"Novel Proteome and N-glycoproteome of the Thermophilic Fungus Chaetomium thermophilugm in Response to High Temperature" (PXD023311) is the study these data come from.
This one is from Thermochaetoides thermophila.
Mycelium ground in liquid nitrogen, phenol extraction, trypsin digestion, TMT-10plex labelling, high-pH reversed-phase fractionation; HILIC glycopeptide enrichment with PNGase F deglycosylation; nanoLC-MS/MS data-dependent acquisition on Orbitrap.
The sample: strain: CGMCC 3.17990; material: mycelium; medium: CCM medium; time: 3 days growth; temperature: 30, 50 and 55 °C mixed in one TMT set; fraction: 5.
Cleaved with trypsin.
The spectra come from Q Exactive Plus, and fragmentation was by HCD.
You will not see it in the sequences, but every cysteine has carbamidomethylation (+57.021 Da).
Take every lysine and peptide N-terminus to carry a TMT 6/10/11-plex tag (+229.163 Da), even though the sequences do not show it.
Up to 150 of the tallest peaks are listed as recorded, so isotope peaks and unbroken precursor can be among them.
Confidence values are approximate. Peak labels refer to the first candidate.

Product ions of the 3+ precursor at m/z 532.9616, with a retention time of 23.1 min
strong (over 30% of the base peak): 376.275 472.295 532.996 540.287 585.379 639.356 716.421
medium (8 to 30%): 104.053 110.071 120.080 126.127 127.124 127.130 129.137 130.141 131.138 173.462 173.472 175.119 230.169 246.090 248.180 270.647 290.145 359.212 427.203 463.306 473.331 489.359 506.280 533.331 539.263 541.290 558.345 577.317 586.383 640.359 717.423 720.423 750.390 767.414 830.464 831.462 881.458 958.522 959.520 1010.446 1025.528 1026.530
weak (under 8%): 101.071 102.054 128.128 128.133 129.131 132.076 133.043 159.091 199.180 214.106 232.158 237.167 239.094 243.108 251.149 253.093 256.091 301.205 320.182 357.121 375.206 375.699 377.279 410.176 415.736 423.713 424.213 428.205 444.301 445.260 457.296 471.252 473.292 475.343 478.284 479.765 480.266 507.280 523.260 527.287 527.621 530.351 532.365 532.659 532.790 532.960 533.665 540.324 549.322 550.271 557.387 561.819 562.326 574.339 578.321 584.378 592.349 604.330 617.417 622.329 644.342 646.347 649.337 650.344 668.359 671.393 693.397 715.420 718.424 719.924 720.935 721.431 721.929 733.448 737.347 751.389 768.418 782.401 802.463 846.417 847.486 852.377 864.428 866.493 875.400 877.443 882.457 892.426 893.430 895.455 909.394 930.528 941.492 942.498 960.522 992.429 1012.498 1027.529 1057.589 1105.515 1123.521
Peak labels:
175.119 → y1
290.145 → y2
427.203 → y3
214.106 → y3(2+)
540.287 → y4
270.647 → y4(2+)
639.356 → y5
320.182 → y5(2+)
767.414 → y6
881.458 → y7
1012.498 → y8
359.212 → b1
472.295 → b2
585.379 → b3
716.421 → b4
830.464 → b5
958.522 → b6
1057.589 → b7
410.176 → y3-NH3
523.260 → y4-NH3
622.329 → y5-NH3
750.390 → y6-NH3
375.206 → y6-H2O(2+)
375.699 → y6-NH3(2+)
864.428 → y7-NH3
941.492 → b6-NH3
444.301 → a2
557.387 → a3
802.463 → a5
930.528 → a6
527.287 → precursor-NH3(3+)
532.960 → precursor(3+)
243.108 → internal NQ
246.090 → internal MN
251.149 → internal LH
253.093 → internal HD
101.071 → immonium Q
102.054 → immonium E
104.053 → immonium M
110.071 → immonium H
230.169 → whole tag
126.127 → reporter ion
127.124 → reporter ion
127.130 → reporter ion
128.128 → reporter ion
128.133 → reporter ion
129.131 → reporter ion
129.137 → reporter ion
130.141 → reporter ion
131.138 → reporter ion
428.205 → y3 13C
527.621 → precursor-NH3(3+) 13C
541.290 → y4 13C
586.383 → b3 13C
640.359 → y5 13C
717.423 → b4 13C
718.424 → b4 13C2
751.389 → y6-NH3 13C
768.418 → y6 13C
831.462 → b5 13C
882.457 → y7 13C
942.498 → b6-NH3 13C
959.520 → b6 13C
960.522 → b6 13C2
Candidate peptides:
- ELIMNQVLHDR | high
Modifications: only the fixed ones | Calculated monoisotopic mass: 1595.8657 Da | Precursor mass error: -1.7 ppm | Backbone bonds with an ion: 10 of 10 | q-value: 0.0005 | Order not fixed by the main ion series: none